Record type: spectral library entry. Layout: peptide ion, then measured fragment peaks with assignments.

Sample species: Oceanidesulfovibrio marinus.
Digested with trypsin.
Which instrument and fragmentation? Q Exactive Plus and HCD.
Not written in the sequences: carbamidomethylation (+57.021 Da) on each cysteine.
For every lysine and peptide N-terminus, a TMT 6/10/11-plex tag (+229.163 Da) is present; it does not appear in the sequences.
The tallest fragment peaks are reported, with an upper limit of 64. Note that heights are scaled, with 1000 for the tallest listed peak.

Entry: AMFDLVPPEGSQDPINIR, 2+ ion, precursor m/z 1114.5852
100.719 <26>
100.723 <16>
123.839 <19>
123.845 <12>
123.895 <24>
123.901 <12>
123.950 <15>
146.959 <23>
146.967 <12>
147.070 <15>
175.119 <83> <y(1)>
220.283 <21>
230.170 <92> <intact tag>
273.212 <46> <a(1)>
288.202 <20> <y(2)>
301.207 <140> <b(1)>
325.186 <23> <int. PIN>
376.275 <11>
385.218 <18> <y(3)-NH3>
402.245 <13> <y(3)>
404.252 <28> <a(2)>
432.247 <130> <b(2)>
551.320 <27> <a(3)>
579.315 <83> <b(3)>
595.356 <25> <y(5)-NH3>
612.382 <1000> <y(5)>
657.415 <12>
658.415 <18>
661.838 <71> <y(12)^2+>
674.367 <11>
694.342 <520> <b(4)>
711.293 <132>
718.363 <28>
727.407 <12> <y(6)>
771.502 <19>
779.431 <24> <a(5)>
806.431 <13>
807.427 <538> <b(5)>
831.447 <15>
878.500 <91> <a(6)>
885.525 <29>
886.526 <105>
905.494 <19>
906.495 <880> <b(6)>
930.516 <17>
999.521 <63> <y(9)>
1003.548 <17> <b(7)>
1044.558 <44>
1087.599 <15>
1105.574 <17> <p-H2O^2+>
1106.078 <25> <p-NH3^2+>
1128.561 <15> <y(10)>
1148.558 <11>
1225.618 <43> <y(11)>
1304.658 <22> <y(12)-H2O>
1305.645 <35> <y(12)-NH3>
1322.669 <696> <y(12)>
1421.738 <51> <y(13)>
1534.822 <70> <y(14)>
1616.782 <71> <b(13)>
1649.847 <20> <y(15)>
1796.919 <17> <y(16)>
1928.956 <13>
2071.031 <19>
Estimated confidence: 99%

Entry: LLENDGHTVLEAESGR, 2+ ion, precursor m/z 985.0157
109.443 <260>
109.448 <168>
109.499 <222>
109.503 <163>
175.119 <177> <y(1)>
176.160 <55>
230.170 <604> <intact tag>
232.140 <56> <y(2)>
246.245 <77>
246.261 <66>
246.371 <63>
246.385 <62>
301.668 <93>
315.258 <221> <a(1)>
319.172 <389> <y(3)>
321.130 <323>
343.254 <582> <b(1)>
376.275 <92>
428.342 <56> <a(2)>
448.215 <105> <y(4)>
456.338 <345> <b(2)>
519.252 <481> <y(5)>
555.291 <65> <b(8)^2+>
562.287 <139>
585.381 <327> <b(3)>
595.823 <69> <b(9)-H2O^2+>
627.428 <60>
648.293 <131> <y(6)>
675.369 <242>
699.423 <127> <b(4)>
725.891 <78> <b(11)^2+>
761.377 <190> <y(7)>
775.434 <53>
784.551 <74>
803.427 <249>
813.890 <90> <y(15)^2+>
814.372 <53>
814.452 <847> <b(5)>
825.929 <63> <b(13)^2+>
838.473 <54>
860.444 <113> <y(8)>
871.479 <118> <b(6)>
954.994 <68>
956.482 <63>
961.498 <192> <y(9)>
967.491 <85>
976.006 <592> <p-H2O^2+>
976.505 <1000> <p-NH3^2+>
1008.525 <107> <b(7)>
1098.553 <92> <y(10)>
1155.574 <750> <y(11)>
1208.648 <67> <b(9)>
1270.605 <77> <y(12)>
1321.734 <81> <b(10)>
1384.651 <178> <y(13)>
1450.778 <130> <b(11)>
1513.686 <149> <y(14)>
1626.768 <212> <y(15)>
1650.853 <79> <b(13)>
1739.857 <71>
1794.892 <72> <b(15)>
1810.879 <119>
1811.888 <245>
1814.905 <95>
Estimated confidence: 99%